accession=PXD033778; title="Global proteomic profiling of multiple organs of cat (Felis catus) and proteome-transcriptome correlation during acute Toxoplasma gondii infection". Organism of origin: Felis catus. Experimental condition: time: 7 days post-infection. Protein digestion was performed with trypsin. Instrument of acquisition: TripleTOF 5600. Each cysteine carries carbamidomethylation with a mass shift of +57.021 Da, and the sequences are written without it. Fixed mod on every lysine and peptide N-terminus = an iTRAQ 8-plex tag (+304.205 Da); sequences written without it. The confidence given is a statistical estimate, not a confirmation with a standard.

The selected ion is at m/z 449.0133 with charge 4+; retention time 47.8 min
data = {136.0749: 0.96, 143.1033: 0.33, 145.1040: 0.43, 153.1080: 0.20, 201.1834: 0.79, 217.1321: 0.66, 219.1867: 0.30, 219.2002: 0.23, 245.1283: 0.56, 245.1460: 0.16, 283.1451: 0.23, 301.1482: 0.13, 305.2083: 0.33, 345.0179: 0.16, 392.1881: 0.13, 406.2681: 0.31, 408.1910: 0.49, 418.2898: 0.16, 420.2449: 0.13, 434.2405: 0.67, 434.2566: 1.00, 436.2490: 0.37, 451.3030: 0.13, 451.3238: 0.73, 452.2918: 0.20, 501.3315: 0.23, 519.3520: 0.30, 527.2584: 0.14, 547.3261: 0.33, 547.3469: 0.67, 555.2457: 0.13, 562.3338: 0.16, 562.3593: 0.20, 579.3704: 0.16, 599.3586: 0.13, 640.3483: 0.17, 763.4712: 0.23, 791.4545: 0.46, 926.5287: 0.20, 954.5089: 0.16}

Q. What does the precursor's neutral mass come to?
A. 1792.024 Da. Working: subtract the proton mass 1.00728 from the m/z, then multiply by 4.

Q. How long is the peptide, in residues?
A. The peptide has 9 residues.

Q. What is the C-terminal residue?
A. Lysine, K.

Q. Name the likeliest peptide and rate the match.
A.
1) ELPFYFLQK [high]

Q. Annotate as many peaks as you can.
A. y1 (451.32), y2 (579.37), b1 (434.26), b2 (547.35), b4 (791.45), b5 (954.51), y2-NH3 (562.36), a1 (406.27), a2 (519.35), a5 (926.53), int PFY (408.19), immonium Y (136.07)

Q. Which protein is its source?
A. VLIG-type G domain-containing protein (TTC39B, A0ABI7ZCG3), residues 904 to 912.